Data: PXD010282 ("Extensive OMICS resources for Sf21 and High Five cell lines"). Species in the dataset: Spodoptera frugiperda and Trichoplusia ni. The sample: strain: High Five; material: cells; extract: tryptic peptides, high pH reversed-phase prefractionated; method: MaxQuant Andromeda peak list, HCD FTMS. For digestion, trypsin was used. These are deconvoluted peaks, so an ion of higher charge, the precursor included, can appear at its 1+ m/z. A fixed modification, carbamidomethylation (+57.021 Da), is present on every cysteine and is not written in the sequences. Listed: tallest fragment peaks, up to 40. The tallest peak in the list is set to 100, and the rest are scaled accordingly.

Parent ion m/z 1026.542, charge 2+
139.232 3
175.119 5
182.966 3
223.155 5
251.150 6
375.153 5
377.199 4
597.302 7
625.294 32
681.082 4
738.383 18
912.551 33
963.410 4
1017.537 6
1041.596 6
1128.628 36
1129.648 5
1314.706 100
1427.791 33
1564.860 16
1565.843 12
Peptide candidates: {"DTTGIHLWSEPILATLER": "90%"}
PTMs: none; Molecular formula: C92H146N24O29; Calculated mass: 2051.0688 Da; Backbone bonds with an ion: 8 of 17; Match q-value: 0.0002; Source protein: Atlastin-like isoform X1 (LOC113501762, A0A7E5WDP5); Location: 103-120; Taxon: Trichoplusia ni; Measured neutral mass: 2051.069 Da; Residues the ladder does not order: D1-G4, P11-E17
Fragment annotation: 1314.706 y11, 1128.628 y10, 1427.791 y12, 912.551 y8, 625.294 b6, 738.383 b7, 1564.860 y13, 597.302 a6, 251.150 internal IH, 1041.596 y9, 1017.537 precursor-18(2+), 175.119 y1, 375.153 b4, 223.155 internal IH-28